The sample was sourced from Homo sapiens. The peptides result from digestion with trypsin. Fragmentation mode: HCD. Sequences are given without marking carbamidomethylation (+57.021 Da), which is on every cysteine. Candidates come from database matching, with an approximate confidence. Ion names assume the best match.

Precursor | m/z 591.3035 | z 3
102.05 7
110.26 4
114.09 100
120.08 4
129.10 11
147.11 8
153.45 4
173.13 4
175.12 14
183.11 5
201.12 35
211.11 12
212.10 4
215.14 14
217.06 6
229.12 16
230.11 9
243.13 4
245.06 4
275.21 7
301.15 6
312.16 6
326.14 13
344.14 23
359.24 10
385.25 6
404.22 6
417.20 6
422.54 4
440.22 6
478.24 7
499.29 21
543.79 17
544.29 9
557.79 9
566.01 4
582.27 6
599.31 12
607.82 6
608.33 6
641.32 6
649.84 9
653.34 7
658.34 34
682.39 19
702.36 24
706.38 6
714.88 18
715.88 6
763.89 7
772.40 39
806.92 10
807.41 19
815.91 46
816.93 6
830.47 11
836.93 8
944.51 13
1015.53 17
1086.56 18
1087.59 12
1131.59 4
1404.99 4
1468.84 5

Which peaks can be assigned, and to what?
a1 = 114.09; y15²⁺ = 815.91; y14²⁺ = 772.40; a2 = 201.12; y12²⁺ = 658.34; y6 = 702.36; b3 = 344.14; y15-NH3²⁺ = 807.41; y13²⁺ = 714.88; y10 = 1086.56; y10²⁺ = 543.79; y9 = 1015.53; b2 = 229.12; y1 = 175.12; internal-LT = 215.14; b3-H2O = 326.14; b2-H2O = 211.11; y11-NH3²⁺ = 599.31; y3 = 359.24; internal-TQ = 230.11; y12-NH3²⁺ = 649.84; y14-NH3²⁺ = 763.89; y13-NH3²⁺ = 706.38; y11²⁺ M+1 = 608.33; internal-TQA = 301.15; internal-SDLT = 417.20; y11²⁺ = 607.82; internal-TQ-H2O = 212.10

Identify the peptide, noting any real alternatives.
1) (ac)-VSDLTQAANKNNDALR, probability 99%

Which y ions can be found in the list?
y1, y3, y6, y9, y10, y11, y12, y13, y14 and y15.